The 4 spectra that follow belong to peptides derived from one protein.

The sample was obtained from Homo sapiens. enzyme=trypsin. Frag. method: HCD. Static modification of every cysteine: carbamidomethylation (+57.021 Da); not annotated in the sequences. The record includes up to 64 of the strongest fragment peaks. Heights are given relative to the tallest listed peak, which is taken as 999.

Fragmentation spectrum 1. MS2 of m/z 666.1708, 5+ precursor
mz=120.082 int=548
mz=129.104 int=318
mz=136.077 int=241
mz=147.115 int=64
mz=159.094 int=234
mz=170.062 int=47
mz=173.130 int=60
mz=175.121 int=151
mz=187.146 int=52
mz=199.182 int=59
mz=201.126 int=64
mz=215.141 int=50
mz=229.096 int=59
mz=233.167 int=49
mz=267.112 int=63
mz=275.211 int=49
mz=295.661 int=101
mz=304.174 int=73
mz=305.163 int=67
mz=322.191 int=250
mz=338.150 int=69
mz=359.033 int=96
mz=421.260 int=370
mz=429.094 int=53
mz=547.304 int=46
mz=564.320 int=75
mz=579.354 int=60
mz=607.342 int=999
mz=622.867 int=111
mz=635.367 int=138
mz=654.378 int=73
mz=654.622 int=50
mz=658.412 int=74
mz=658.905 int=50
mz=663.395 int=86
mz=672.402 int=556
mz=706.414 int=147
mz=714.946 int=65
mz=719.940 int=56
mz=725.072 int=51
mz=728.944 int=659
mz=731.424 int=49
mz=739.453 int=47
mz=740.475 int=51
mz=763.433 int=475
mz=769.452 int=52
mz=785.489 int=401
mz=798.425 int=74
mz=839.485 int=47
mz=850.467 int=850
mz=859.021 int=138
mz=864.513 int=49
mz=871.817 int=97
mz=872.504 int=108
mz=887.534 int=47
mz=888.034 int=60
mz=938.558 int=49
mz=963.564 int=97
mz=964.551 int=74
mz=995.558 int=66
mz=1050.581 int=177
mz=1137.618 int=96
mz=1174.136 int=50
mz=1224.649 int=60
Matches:
#1 LDKLRKNAFASVILFGTNNSSSISGVWVFR - 0.99
Peak identities:
mz=120.082 int=548 <imm. F>
mz=129.104 int=318 <unknown>
mz=136.077 int=241 <unknown>
mz=147.115 int=64 <unknown>
mz=159.094 int=234 <imm. W>
mz=170.062 int=47 <unknown>
mz=173.130 int=60 <unknown>
mz=175.121 int=151 <y(1)>
mz=187.146 int=52 <unknown>
mz=199.182 int=59 <unknown>
mz=201.126 int=64 <a(2)>
mz=215.141 int=50 <unknown>
mz=229.096 int=59 <internal-NN>
mz=233.167 int=49 <unknown>
mz=267.112 int=63 <unknown>
mz=275.211 int=49 <unknown>
mz=295.661 int=101 <y(4)-17^2>
mz=304.174 int=73 <y(4)^2>
mz=305.163 int=67 <y(2)-17>
mz=322.191 int=250 <y(2)>
mz=338.150 int=69 <unknown>
mz=359.033 int=96 <unknown>
mz=421.260 int=370 <y(3)>
mz=429.094 int=53 <unknown>
mz=547.304 int=46 <unknown>
mz=564.320 int=75 <unknown>
mz=579.354 int=60 <b(10)^2>
mz=607.342 int=999 <y(4)>
mz=622.867 int=111 <b(11)^2>
mz=635.367 int=138 <unknown>
mz=654.378 int=73 <unknown>
mz=654.622 int=50 <unknown>
mz=658.412 int=74 <unknown>
mz=658.905 int=50 <unknown>
mz=663.395 int=86 <b(12)-18^2>
mz=672.402 int=556 <b(12)^2>
mz=706.414 int=147 <y(5)>
mz=714.946 int=65 <unknown>
mz=719.940 int=56 <b(13)-18^2>
mz=725.072 int=51 <unknown>
mz=728.944 int=659 <b(13)^2>
mz=731.424 int=49 <unknown>
mz=739.453 int=47 <unknown>
mz=740.475 int=51 <unknown>
mz=763.433 int=475 <y(6)>
mz=769.452 int=52 <unknown>
mz=785.489 int=401 <b(14)^2>
mz=798.425 int=74 <unknown>
mz=839.485 int=47 <unknown>
mz=850.467 int=850 <y(7)>
mz=859.021 int=138 <b(15)^2>
mz=864.513 int=49 <unknown>
mz=871.817 int=97 <unknown>
mz=872.504 int=108 <unknown>
mz=887.534 int=47 <b(16)^2>
mz=888.034 int=60 <b(16)^2 13C>
mz=938.558 int=49 <unknown>
mz=963.564 int=97 <unknown>
mz=964.551 int=74 <unknown>
mz=995.558 int=66 <unknown>
mz=1050.581 int=177 <y(9)>
mz=1137.618 int=96 <y(10)>
mz=1174.136 int=50 <b(22)-17^2>
mz=1224.649 int=60 <y(11)>

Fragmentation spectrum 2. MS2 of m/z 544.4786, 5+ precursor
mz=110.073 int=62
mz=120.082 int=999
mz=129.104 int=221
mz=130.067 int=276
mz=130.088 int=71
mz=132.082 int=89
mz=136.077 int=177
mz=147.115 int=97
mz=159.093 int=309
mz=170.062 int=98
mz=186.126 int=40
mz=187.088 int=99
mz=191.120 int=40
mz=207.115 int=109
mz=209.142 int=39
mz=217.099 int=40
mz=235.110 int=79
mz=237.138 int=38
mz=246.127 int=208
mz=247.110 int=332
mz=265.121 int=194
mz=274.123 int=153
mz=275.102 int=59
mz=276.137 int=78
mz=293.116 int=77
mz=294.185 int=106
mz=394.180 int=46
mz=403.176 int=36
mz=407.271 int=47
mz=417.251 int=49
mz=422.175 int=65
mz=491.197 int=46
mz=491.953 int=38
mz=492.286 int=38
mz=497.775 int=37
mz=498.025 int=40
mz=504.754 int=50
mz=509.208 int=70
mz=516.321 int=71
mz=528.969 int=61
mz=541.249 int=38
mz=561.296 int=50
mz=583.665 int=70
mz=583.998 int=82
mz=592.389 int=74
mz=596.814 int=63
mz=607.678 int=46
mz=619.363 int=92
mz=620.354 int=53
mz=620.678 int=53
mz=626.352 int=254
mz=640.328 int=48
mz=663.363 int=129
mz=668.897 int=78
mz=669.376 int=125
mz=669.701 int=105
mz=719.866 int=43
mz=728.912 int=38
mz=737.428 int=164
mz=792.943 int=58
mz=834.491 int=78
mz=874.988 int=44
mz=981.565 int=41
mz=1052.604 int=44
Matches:
#1 EYFSWEGAFQHVGKAFNQGKIFK - 0.99
Peak identities:
mz=110.073 int=62 <imm. H>
mz=120.082 int=999 <imm. F>
mz=129.104 int=221 <y(1)-18>
mz=130.067 int=276 <unknown>
mz=130.088 int=71 <y(1)-17>
mz=132.082 int=89 <unknown>
mz=136.077 int=177 <imm. Y>
mz=147.115 int=97 <y(1)>
mz=159.093 int=309 <imm. W>
mz=170.062 int=98 <unknown>
mz=186.126 int=40 <internal-GK>
mz=187.088 int=99 <unknown>
mz=191.120 int=40 <unknown>
mz=207.115 int=109 <internal-FS-28>
mz=209.142 int=39 <internal-HV-28>
mz=217.099 int=40 <internal-FS-18>
mz=235.110 int=79 <internal-FS>
mz=237.138 int=38 <internal-HV>
mz=246.127 int=208 <internal-SW-28>
mz=247.110 int=332 <unknown>
mz=265.121 int=194 <a(2)>
mz=274.123 int=153 <internal-SW>
mz=275.102 int=59 <b(2)-18>
mz=276.137 int=78 <internal-FQ>
mz=293.116 int=77 <b(2)>
mz=294.185 int=106 <y(2)>
mz=394.180 int=46 <unknown>
mz=403.176 int=36 <unknown>
mz=407.271 int=47 <y(3)>
mz=417.251 int=49 <unknown>
mz=422.175 int=65 <b(3)-18>
mz=491.197 int=46 <unknown>
mz=491.953 int=38 <y(13)^3>
mz=492.286 int=38 <y(13)^3 13C>
mz=497.775 int=37 <unknown>
mz=498.025 int=40 <unknown>
mz=504.754 int=50 <unknown>
mz=509.208 int=70 <b(4)-18>
mz=516.321 int=71 <unknown>
mz=528.969 int=61 <unknown>
mz=541.249 int=38 <unknown>
mz=561.296 int=50 <unknown>
mz=583.665 int=70 <y(15)^3>
mz=583.998 int=82 <y(15)^3 13C>
mz=592.389 int=74 <y(5)>
mz=596.814 int=63 <unknown>
mz=607.678 int=46 <unknown>
mz=619.363 int=92 <y(11)^2>
mz=620.354 int=53 <unknown>
mz=620.678 int=53 <unknown>
mz=626.352 int=254 <y(17)^3>
mz=640.328 int=48 <unknown>
mz=663.363 int=129 <unknown>
mz=668.897 int=78 <y(12)^2>
mz=669.376 int=125 <unknown>
mz=669.701 int=105 <unknown>
mz=719.866 int=43 <unknown>
mz=728.912 int=38 <y(13)-17^2>
mz=737.428 int=164 <y(13)^2>
mz=792.943 int=58 <y(14)-17^2>
mz=834.491 int=78 <y(7)>
mz=874.988 int=44 <y(15)^2>
mz=981.565 int=41 <y(8)>
mz=1052.604 int=44 <y(9)>

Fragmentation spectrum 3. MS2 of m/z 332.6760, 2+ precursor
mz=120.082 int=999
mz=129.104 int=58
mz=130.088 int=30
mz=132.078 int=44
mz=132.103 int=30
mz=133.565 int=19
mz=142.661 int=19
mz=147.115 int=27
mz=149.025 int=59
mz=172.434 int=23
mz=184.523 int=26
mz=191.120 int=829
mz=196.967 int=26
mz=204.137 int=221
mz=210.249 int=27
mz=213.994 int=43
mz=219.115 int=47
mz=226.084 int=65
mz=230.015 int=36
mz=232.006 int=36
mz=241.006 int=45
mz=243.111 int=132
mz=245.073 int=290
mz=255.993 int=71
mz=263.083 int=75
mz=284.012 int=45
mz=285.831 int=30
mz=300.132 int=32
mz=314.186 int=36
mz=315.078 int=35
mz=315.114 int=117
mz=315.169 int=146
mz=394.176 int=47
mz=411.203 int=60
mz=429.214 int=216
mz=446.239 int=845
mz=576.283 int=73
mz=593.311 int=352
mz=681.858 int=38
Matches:
#1 AFNQGK - 0.95
Peak identities:
mz=120.082 int=999 <imm. F>
mz=129.104 int=58 <y(1)-18>
mz=130.088 int=30 <y(1)-17>
mz=132.078 int=44 <unknown>
mz=132.103 int=30 <unknown>
mz=133.565 int=19 <unknown>
mz=142.661 int=19 <unknown>
mz=147.115 int=27 <y(1)>
mz=149.025 int=59 <unknown>
mz=172.434 int=23 <unknown>
mz=184.523 int=26 <unknown>
mz=191.120 int=829 <a(2)>
mz=196.967 int=26 <unknown>
mz=204.137 int=221 <y(2)>
mz=210.249 int=27 <unknown>
mz=213.994 int=43 <unknown>
mz=219.115 int=47 <b(2)>
mz=226.084 int=65 <unknown>
mz=230.015 int=36 <unknown>
mz=232.006 int=36 <unknown>
mz=241.006 int=45 <unknown>
mz=243.111 int=132 <internal-NQ>
mz=245.073 int=290 <unknown>
mz=255.993 int=71 <unknown>
mz=263.083 int=75 <unknown>
mz=284.012 int=45 <unknown>
mz=285.831 int=30 <unknown>
mz=300.132 int=32 <internal-NQG>
mz=314.186 int=36 <y(3)-18>
mz=315.078 int=35 <unknown>
mz=315.114 int=117 <unknown>
mz=315.169 int=146 <y(3)-17>
mz=394.176 int=47 <unknown>
mz=411.203 int=60 <unknown>
mz=429.214 int=216 <y(4)-17>
mz=446.239 int=845 <y(4)>
mz=576.283 int=73 <y(5)-17>
mz=593.311 int=352 <y(5)>
mz=681.858 int=38 <unknown>

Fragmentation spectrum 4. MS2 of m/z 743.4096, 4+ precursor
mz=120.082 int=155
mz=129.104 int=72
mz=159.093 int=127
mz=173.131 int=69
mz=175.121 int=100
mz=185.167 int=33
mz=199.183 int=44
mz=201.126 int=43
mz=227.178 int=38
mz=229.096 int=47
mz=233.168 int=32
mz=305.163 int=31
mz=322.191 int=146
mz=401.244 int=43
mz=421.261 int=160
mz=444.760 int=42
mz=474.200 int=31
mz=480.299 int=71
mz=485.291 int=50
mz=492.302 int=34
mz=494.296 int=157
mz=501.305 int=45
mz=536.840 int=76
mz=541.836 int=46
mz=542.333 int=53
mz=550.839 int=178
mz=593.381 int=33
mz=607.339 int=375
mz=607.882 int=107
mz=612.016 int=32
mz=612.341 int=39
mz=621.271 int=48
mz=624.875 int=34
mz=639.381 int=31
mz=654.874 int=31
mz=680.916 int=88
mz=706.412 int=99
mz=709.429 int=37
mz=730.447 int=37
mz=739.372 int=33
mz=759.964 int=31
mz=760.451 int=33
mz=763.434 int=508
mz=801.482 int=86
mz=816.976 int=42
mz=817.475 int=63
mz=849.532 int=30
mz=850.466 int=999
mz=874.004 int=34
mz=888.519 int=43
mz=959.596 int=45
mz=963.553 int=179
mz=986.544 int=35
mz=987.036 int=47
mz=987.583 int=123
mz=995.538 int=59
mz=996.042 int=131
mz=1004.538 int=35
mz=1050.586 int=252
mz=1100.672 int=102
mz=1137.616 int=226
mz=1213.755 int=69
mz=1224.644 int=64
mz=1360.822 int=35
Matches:
#1 LRKNAFASVILFGTNNSSSISGVWVFR - 0.99
Peak identities:
mz=120.082 int=155 <imm. F>
mz=129.104 int=72 <unknown>
mz=159.093 int=127 <imm. W>
mz=173.131 int=69 <internal-SI-28>
mz=175.121 int=100 <y(1)>
mz=185.167 int=33 <unknown>
mz=199.183 int=44 <internal-IL-28>
mz=201.126 int=43 <internal-SI>
mz=227.178 int=38 <internal-IL>
mz=229.096 int=47 <internal-NN>
mz=233.168 int=32 <unknown>
mz=305.163 int=31 <y(2)-17>
mz=322.191 int=146 <y(2)>
mz=401.244 int=43 <b(7)^2>
mz=421.261 int=160 <y(3)>
mz=444.760 int=42 <b(8)^2>
mz=474.200 int=31 <unknown>
mz=480.299 int=71 <unknown>
mz=485.291 int=50 <b(9)-18^2>
mz=492.302 int=34 <unknown>
mz=494.296 int=157 <b(9)^2>
mz=501.305 int=45 <unknown>
mz=536.840 int=76 <unknown>
mz=541.836 int=46 <b(10)-18^2>
mz=542.333 int=53 <b(10)-18^2 13C>
mz=550.839 int=178 <b(10)^2>
mz=593.381 int=33 <unknown>
mz=607.339 int=375 <y(4)>
mz=607.882 int=107 <unknown>
mz=612.016 int=32 <b(17)^3>
mz=612.341 int=39 <unknown>
mz=621.271 int=48 <unknown>
mz=624.875 int=34 <unknown>
mz=639.381 int=31 <unknown>
mz=654.874 int=31 <unknown>
mz=680.916 int=88 <b(12)^2>
mz=706.412 int=99 <y(5)>
mz=709.429 int=37 <b(13)^2>
mz=730.447 int=37 <b(6)>
mz=739.372 int=33 <unknown>
mz=759.964 int=31 <unknown>
mz=760.451 int=33 <unknown>
mz=763.434 int=508 <y(6)>
mz=801.482 int=86 <b(7)>
mz=816.976 int=42 <b(15)^2>
mz=817.475 int=63 <b(15)^2 13C>
mz=849.532 int=30 <unknown>
mz=850.466 int=999 <y(7)>
mz=874.004 int=34 <b(16)^2>
mz=888.519 int=43 <b(8)>
mz=959.596 int=45 <a(9)>
mz=963.553 int=179 <y(8)>
mz=986.544 int=35 <unknown>
mz=987.036 int=47 <unknown>
mz=987.583 int=123 <b(9)>
mz=995.538 int=59 <b(19)-18^2>
mz=996.042 int=131 <b(19)-17^2>
mz=1004.538 int=35 <b(19)^2>
mz=1050.586 int=252 <y(9)>
mz=1100.672 int=102 <b(10)>
mz=1137.616 int=226 <y(10)>
mz=1213.755 int=69 <b(11)>
mz=1224.644 int=64 <y(11)>
mz=1360.822 int=35 <b(12)>

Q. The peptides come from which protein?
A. Elongation factor 1-gamma (EEF1G, P26641).

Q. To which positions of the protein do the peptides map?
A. LDKLRKNAFASVILFGTNNSSSISGVWVFR (349-378), LRKNAFASVILFGTNNSSSISGVWVFR (352-378), EYFSWEGAFQHVGKAFNQGKIFK (415-437), AFNQGK (429-434).

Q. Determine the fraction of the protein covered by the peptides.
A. 12% of the sequence (53 out of 437 residues).